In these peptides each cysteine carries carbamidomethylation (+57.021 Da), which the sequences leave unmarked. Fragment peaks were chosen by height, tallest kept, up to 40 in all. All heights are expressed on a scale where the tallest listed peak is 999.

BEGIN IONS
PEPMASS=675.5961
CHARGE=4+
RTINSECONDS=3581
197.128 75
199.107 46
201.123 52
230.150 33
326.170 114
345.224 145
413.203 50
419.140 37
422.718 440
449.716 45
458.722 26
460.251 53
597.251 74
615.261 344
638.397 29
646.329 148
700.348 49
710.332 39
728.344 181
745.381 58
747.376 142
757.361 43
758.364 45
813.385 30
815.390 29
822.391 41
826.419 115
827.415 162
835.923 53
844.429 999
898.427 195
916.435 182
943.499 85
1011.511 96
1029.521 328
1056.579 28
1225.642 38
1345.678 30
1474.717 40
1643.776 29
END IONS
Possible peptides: {"TKVENGEGTIPVESSDIVPTWDGIR": "99%"}
PTMs: none
Theoretical neutral mass: 2698.3450 Da
Error: +3.8 ppm
Source protein: Double-stranded RNA-specific adenosine deaminase (ADAR, P55265)
Residues: 1002-1026
Species: Homo sapiens
Neutral mass: 2698.355 Da
Residues the ladder does not order: T1-K2, V3-E7, P11-V12, S14-D16, G23-R25
Peak annotations: 197.128 int PV, 199.107 int PT, 230.150 b2, 326.170 int PVE, 345.224 y3, 413.203 int PVES, 419.140 int ESSD, 422.718 y7++, 449.716 b9-H2O++, 458.722 b9++, 460.251 y4, 615.261 int PVESSD, 646.329 y5, 747.376 y6, 758.364 b7, 813.385 b16-H2O++, 815.390 b8, 822.391 b16++, 826.419 y7-H2O, 835.923 y15++, 844.429 y7, 898.427 b9-H2O, 916.435 b9, 943.499 y8, 1011.511 b10-H2O, 1029.521 b10, 1056.579 y9, 1225.642 b12, 1345.678 y12, 1474.717 y13, 1643.776 b16

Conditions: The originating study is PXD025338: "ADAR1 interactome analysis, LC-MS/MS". The sample was taken from Homo sapiens. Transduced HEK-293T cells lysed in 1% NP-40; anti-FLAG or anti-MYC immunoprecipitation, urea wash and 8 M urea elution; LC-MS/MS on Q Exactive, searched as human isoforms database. Sample conditions: strain: HEK-293T; material: cells. Proteins were digested with trypsin. Peptides were fragmented with HCD and the spectra were recorded on Q Exactive.